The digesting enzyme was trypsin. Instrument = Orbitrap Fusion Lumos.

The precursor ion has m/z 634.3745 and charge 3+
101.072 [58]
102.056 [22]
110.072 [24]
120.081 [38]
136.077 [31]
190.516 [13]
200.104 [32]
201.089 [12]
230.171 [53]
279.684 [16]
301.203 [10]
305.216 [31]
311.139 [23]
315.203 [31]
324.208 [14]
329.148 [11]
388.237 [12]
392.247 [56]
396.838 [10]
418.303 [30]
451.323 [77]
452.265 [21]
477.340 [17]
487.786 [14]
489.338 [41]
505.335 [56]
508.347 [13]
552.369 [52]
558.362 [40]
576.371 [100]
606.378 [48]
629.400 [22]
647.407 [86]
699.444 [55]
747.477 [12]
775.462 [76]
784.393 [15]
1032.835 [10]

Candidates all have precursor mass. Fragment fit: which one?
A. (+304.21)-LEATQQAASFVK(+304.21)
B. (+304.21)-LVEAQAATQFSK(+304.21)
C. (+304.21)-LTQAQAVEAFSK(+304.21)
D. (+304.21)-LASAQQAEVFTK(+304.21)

Selected: D, (+304.21)-LASAQQAEVFTK(+304.21). Matched b and y ions per candidate: 2 for A, 2 for B, 3 for C and 8 for D.

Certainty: near certain
Marked peaks: 576.371 (b3); 647.407 (b4); 451.323 (y1); 775.462 (b5); 101.072 (imm(Q)); 699.444 (y3); 552.369 (y2); 489.338 (b2); 558.362 (b3-H2O); 120.081 (imm(F)); 200.104 (int. AQ); 305.216 (cleaved tag); 418.303 (b1); 311.139 (int. QAE-H2O); 102.056 (imm(E)); 629.400 (b4-H2O); 747.477 (a5); 201.089 (int. AE); 329.148 (int. QAE)